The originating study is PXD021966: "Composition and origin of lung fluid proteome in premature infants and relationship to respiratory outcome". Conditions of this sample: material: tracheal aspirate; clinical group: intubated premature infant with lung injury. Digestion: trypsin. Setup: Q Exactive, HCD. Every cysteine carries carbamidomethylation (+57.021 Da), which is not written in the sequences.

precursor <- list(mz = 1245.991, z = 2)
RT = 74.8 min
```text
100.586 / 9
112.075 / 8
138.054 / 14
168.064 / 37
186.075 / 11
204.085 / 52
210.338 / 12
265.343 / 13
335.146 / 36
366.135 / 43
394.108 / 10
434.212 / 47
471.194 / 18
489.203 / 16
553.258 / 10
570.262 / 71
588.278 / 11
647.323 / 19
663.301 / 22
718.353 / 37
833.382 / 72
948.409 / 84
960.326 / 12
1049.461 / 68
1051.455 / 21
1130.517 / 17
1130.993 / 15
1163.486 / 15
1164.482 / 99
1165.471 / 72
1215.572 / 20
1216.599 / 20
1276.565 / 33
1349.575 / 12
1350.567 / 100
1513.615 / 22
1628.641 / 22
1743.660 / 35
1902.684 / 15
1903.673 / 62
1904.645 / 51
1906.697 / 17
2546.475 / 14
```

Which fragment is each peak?
m/z 335.146: y2
m/z 434.212: y3
m/z 471.194: b5-18
m/z 489.203: b5
m/z 570.262: b6-18
m/z 588.278: b6
m/z 647.323: y5
m/z 718.353: y6
m/z 833.382: y7
m/z 948.409: y8
m/z 960.326: b9-18
m/z 1049.461: y9
m/z 1164.482: y10
m/z 1350.567: y11
m/z 1513.615: y12
m/z 1628.641: y13
m/z 1743.660: y14

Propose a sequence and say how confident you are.
GSWGTVCDDYWDTN[+0.9840]DANVVCR (confidence 99%)

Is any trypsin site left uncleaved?
None.

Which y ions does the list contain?
y2, y3, y5, y6, y7, y8, y9, y10, y11, y12, y13 and y14.